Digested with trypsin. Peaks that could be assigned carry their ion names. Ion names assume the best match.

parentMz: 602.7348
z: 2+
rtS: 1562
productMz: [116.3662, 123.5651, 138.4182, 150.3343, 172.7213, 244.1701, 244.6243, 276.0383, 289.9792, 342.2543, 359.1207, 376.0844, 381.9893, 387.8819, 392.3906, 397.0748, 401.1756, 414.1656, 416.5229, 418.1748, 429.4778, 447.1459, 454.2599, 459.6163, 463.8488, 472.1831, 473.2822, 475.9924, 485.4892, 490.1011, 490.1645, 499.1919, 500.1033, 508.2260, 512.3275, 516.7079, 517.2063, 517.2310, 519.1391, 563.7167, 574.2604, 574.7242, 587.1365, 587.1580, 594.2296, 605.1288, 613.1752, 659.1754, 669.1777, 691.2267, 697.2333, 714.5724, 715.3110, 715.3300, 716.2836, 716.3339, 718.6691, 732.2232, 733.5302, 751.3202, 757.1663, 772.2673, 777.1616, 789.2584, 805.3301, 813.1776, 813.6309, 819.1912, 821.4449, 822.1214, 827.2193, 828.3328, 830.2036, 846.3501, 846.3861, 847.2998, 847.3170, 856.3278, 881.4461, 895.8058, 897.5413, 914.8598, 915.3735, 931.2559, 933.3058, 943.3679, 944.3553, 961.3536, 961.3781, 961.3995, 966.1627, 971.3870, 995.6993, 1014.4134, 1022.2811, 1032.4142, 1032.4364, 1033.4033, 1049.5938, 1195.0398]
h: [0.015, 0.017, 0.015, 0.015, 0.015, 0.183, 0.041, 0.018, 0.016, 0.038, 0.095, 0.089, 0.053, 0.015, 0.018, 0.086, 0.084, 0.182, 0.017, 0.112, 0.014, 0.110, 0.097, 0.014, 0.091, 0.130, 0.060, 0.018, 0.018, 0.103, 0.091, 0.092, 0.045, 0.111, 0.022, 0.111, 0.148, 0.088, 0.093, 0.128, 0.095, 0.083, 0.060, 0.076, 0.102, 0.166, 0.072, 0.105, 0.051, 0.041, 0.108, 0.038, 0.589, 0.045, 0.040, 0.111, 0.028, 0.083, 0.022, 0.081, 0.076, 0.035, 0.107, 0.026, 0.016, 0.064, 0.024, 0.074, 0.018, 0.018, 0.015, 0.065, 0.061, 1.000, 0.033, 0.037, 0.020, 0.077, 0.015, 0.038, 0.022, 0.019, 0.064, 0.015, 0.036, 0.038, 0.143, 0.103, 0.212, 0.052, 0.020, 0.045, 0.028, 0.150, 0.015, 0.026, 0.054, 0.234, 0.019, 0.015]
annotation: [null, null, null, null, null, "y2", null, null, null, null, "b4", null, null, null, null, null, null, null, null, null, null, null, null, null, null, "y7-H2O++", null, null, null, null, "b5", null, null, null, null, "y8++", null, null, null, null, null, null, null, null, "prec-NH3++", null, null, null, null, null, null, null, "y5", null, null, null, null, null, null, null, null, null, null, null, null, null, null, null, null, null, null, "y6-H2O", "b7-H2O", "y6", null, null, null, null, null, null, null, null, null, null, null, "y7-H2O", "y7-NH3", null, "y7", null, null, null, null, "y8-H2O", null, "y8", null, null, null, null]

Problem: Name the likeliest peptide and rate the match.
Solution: {"GDADMY(ph)DLPK": "almost certain"}